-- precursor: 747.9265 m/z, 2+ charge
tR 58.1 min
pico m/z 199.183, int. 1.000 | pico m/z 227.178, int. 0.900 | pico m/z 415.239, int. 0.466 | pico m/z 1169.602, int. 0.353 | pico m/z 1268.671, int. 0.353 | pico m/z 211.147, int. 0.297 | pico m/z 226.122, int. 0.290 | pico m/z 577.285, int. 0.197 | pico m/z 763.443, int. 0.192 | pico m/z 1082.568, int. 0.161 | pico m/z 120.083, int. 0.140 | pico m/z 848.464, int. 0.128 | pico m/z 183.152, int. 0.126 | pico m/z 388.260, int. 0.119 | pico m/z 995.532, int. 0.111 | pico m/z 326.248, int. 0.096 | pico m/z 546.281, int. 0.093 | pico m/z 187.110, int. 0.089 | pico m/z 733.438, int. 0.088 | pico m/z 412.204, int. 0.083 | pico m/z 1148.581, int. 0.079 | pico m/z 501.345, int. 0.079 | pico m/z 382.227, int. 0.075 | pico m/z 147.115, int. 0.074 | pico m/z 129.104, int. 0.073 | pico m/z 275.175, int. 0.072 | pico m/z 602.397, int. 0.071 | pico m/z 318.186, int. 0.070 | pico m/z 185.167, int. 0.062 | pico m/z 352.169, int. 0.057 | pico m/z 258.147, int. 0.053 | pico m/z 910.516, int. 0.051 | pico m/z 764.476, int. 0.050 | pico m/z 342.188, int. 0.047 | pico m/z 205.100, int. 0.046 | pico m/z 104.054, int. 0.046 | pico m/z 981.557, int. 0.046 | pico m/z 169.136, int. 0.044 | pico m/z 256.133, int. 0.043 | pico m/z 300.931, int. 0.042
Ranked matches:
#1 IIVSSFDMTLLQK, probability 99%
Modified residues: none
Formula: C68H115N15O20S
Calculated monoisotopic mass: 1493.8164 Da
Intensity explained: 62%
Backbone bonds with an ion: 11 of 12
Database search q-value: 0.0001
Explained peaks:
pico m/z 199.183, int. 1.000 (a2) | pico m/z 227.178, int. 0.900 (b2) | pico m/z 415.239, int. 0.466 (n/a) | pico m/z 1169.602, int. 0.353 (y10) | pico m/z 1268.671, int. 0.353 (y11) | pico m/z 211.147, int. 0.297 (n/a) | pico m/z 226.122, int. 0.290 (n/a) | pico m/z 577.285, int. 0.197 (n/a) | pico m/z 763.443, int. 0.192 (n/a) | pico m/z 1082.568, int. 0.161 (y9) | pico m/z 120.083, int. 0.140 (imm(F)) | pico m/z 848.464, int. 0.128 (y7) | pico m/z 183.152, int. 0.126 (n/a) | pico m/z 388.260, int. 0.119 (y3) | pico m/z 995.532, int. 0.111 (y8) | pico m/z 326.248, int. 0.096 (b3) | pico m/z 546.281, int. 0.093 (n/a) | pico m/z 187.110, int. 0.089 (internal VS) | pico m/z 733.438, int. 0.088 (y6) | pico m/z 412.204, int. 0.083 (n/a) | pico m/z 1148.581, int. 0.079 (n/a) | pico m/z 501.345, int. 0.079 (y4) | pico m/z 382.227, int. 0.075 (n/a) | pico m/z 147.115, int. 0.074 (y1) | pico m/z 129.104, int. 0.073 (y1-H2O) | pico m/z 275.175, int. 0.072 (y2) | pico m/z 602.397, int. 0.071 (y5) | pico m/z 318.186, int. 0.070 (n/a) | pico m/z 185.167, int. 0.062 (n/a) | pico m/z 352.169, int. 0.057 (n/a) | pico m/z 258.147, int. 0.053 (y2-NH3) | pico m/z 910.516, int. 0.051 (n/a) | pico m/z 764.476, int. 0.050 (n/a) | pico m/z 342.188, int. 0.047 (n/a) | pico m/z 205.100, int. 0.046 (n/a) | pico m/z 104.054, int. 0.046 (imm(M)) | pico m/z 981.557, int. 0.046 (n/a) | pico m/z 169.136, int. 0.044 (n/a) | pico m/z 256.133, int. 0.043 (n/a) | pico m/z 300.931, int. 0.042 (n/a)
Likely also present: GVQLINHGEEALAFPGTTLFK, 3+, precursor 748.08. Ions: y7 = 763.443 | y8 = 910.516 | y9 = 981.557 | b11 = 1148.581

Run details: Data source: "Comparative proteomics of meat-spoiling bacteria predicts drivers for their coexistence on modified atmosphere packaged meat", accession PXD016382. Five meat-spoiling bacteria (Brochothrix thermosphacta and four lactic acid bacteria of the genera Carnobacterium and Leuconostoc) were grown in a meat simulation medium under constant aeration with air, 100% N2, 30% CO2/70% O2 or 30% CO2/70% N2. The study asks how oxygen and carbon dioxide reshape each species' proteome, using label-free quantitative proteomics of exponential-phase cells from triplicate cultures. Conditions of this sample: material: bacterial cells; medium: meat simulation medium; time: exponential growth phase. Peptides were generated by digestion with trypsin. Setup: Q Exactive HF-X, HCD.